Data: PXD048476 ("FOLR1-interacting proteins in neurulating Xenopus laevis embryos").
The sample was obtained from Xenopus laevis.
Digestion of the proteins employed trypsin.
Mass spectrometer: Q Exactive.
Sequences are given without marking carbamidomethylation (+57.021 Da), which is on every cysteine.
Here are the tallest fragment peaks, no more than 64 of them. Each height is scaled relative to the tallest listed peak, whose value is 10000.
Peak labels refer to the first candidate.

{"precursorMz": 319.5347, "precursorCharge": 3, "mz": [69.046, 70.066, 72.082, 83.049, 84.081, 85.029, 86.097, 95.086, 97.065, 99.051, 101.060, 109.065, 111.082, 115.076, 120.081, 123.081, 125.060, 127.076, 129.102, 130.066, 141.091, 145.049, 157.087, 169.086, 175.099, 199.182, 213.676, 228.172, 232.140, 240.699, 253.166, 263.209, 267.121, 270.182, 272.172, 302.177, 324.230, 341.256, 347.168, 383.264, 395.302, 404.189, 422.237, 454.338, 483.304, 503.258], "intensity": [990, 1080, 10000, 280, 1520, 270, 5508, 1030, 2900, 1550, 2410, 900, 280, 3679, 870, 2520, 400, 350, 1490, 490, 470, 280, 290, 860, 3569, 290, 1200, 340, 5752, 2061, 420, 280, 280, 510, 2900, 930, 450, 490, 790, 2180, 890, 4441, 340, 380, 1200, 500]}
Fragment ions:
mz,ion
72.082,imm. V
84.081,imm. K-NH3
86.097,imm. L/I
228.172,b2
232.140,y2
270.182,internal LVG
324.230,b3-NH3
341.256,b3
347.168,y3
383.264,internal LLVG
404.189,y4
454.338,b4
503.258,y5
Peptide matches:
  VKLLVGDGR | almost certain, 99%
Monoisotopic mass: 955.5815 Da; Precursor error: +0.8 ppm; Intensity explained: 47%; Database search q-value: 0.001; Precursor neutral mass: 955.582 Da